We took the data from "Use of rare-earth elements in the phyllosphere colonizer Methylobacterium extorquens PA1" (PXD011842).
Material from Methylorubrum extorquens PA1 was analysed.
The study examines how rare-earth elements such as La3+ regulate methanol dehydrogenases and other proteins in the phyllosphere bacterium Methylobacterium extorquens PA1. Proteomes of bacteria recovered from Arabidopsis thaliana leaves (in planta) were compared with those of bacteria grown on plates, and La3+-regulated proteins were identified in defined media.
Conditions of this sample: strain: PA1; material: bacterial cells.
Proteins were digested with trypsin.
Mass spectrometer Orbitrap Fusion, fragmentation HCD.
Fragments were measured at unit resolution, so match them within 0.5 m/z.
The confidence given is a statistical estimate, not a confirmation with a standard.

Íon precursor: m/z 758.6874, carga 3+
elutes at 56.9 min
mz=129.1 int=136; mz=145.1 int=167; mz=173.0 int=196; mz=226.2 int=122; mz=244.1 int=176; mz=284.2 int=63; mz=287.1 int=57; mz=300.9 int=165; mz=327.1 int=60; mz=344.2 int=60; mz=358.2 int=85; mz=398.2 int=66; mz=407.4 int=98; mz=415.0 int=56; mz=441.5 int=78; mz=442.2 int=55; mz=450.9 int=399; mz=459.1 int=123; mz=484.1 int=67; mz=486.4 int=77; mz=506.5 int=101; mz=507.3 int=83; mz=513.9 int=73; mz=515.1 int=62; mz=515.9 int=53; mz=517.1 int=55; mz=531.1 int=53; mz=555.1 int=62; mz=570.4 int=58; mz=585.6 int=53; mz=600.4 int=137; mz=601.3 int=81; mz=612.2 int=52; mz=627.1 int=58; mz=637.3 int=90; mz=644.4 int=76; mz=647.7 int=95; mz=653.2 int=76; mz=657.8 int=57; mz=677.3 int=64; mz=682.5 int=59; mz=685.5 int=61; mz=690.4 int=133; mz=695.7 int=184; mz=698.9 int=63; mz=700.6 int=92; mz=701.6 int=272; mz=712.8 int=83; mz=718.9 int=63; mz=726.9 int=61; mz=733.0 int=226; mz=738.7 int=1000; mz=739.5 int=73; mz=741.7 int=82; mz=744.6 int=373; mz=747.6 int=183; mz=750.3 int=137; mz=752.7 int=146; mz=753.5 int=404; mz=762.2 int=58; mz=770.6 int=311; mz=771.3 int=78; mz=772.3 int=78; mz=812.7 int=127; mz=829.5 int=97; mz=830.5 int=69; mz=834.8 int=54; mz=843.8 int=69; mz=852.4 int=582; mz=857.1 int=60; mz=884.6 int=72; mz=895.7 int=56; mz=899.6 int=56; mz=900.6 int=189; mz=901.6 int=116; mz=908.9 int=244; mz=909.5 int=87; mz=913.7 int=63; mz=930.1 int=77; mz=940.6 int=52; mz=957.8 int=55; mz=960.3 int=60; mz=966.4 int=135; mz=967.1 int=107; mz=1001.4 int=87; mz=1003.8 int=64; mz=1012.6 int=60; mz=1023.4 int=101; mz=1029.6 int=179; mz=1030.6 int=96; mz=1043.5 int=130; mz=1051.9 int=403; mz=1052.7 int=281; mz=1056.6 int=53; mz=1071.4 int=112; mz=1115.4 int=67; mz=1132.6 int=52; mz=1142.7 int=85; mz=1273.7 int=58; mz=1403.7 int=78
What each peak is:
ion	m/z
y(1)-H2O	129.1
a(1)	145.1
b(1)	173.0
y(2)-H2O	226.2
y(2) or y(4)²⁺	244.1
y(5)²⁺	300.9
b(3)	344.2
y(3)	358.2
y(7)²⁺	407.4
b(4)-NH3	442.2
y(8)²⁺	450.9
b(4)	459.1
y(4)	486.4
y(9)-H2O²⁺	506.5
y(5)	600.4
y(11)²⁺	637.3
y(18)³⁺ or y(12)²⁺	701.6
y(13)²⁺	770.6
y(14)²⁺	852.4
y(8)	900.6
y(8) 13C	901.6
y(15)²⁺	908.9
y(16)²⁺	966.4
b(8)	1001.4
y(9)-NH3	1012.6
y(17)²⁺	1023.4
y(9)	1029.6
y(9) 13C	1030.6
y(18)²⁺	1051.9
b(9)	1132.6
y(10)	1142.7
y(11)	1273.7
Candidates, best first:
- (carb)-EGNDLYHEMIESNVNKNPK	0.85
PTMs: carbamylation on the N-terminus | Theoretical neutral mass: 2273.0383 Da | Mass error: +0.9 ppm | Matched intensity: 42% | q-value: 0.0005 | Protein's organism: Methylorubrum extorquens | Observed mass: 2273.040 Da | Stretches of unproven order: H7-E8, N13-V14, N17-K19